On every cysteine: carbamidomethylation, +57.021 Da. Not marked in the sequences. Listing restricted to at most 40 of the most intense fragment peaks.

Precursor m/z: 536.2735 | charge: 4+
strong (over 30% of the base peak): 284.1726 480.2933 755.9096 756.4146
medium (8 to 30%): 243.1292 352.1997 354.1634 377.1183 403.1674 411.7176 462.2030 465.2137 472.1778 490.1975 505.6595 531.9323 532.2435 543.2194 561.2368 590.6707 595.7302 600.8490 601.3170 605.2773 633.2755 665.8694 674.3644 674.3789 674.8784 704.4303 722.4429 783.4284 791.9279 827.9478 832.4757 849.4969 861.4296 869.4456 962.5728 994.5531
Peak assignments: 284.1726 y2+ | 352.1997 int(THI) | 377.1183 b3+ | 403.1674 int(CEL) | 462.2030 a4+ | 472.1778 b4-H2O+ | 480.2933 y4+ | 490.1975 b4+ | 543.2194 b5-H2O+ | 561.2368 b5+ | 600.8490 y10++ | 665.8694 y11-NH3++ | 674.3789 y11++ | 755.9096 y12++ | 756.4146 y12++ isotope | 832.4757 y7-NH3+ | 849.4969 y7+ | 962.5728 y8+
Proposed peptides:
- SCELAAYFTHIQLQPVHK | 0.65
- SCELAAYFTHLQLQPVHK | 0.35
I/L variants: identical fragment masses.
Measured neutral mass: 2141.065 Da

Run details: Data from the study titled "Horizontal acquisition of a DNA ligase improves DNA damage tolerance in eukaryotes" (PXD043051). Organism: Adineta vaga. The sample: material: whole animal soluble protein extract. The digest was prepared with trypsin. For these measurements the instrument was timsTOF Pro.